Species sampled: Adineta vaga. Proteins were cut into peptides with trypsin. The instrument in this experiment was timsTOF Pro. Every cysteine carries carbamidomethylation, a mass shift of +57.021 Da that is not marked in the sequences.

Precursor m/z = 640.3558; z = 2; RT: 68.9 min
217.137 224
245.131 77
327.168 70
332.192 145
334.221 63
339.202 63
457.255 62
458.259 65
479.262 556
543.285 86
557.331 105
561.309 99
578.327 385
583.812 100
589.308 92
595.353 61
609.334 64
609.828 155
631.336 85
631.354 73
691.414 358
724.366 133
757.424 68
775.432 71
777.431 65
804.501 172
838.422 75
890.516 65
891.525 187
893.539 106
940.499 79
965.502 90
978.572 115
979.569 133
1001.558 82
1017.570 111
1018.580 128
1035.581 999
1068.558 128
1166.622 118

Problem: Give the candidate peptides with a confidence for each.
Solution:
#1 LMGSSLLVFANK [secure]

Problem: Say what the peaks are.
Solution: 217.137: a2 | 245.131: b2 | 332.192: y3 | 479.262: y4 | 561.309: y5-17 | 578.327: y5 | 583.812: y11(2+) | 589.308: b6 | 631.354: precursor-18(2+) | 691.414: y6 | 804.501: y7 | 891.525: y8 | 978.572: y9 | 979.569: y9 M+1 | 1001.558: b10-18 | 1017.570: y10-18 | 1018.580: y10-18 M+1 | 1035.581: y10 | 1166.622: y11